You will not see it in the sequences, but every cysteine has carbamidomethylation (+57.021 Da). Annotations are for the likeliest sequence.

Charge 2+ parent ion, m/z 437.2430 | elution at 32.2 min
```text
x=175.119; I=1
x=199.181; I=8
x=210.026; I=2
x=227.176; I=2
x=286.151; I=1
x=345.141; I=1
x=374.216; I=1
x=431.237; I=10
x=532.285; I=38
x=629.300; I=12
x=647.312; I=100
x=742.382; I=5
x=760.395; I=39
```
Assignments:
175.119,y1 +R
374.216,y4 +AAG
431.237,y5 +G
532.285,y6 +T
647.312,y7 +D
760.395,y8 +L
227.176,b2 +IL
286.151,y3-NH3
629.300,y7-H2O
742.382,y8-H2O
199.181,a2
345.141,internal DTGA
Shortlist: {"ILDTGAAGR": "99%"}
Mods: none | Chemical formula: C36H64N12O13 | Mass error: -0.2 ppm | Bond coverage: 6 of 8 | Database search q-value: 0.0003 | Precursor neutral mass: 872.471 Da | Cleavage: one end was not made by the enzyme | Residues whose order the peaks leave open: A6-G8

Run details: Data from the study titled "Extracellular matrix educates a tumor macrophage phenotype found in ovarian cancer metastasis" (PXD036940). Derived from Homo sapiens. Sample details: clinical group: ovarian cancer metastasis; extract: ECM enrichment, urea solubilization, trypsin digest. Protein digestion was performed with trypsin. The mass spectrometer was Q Exactive.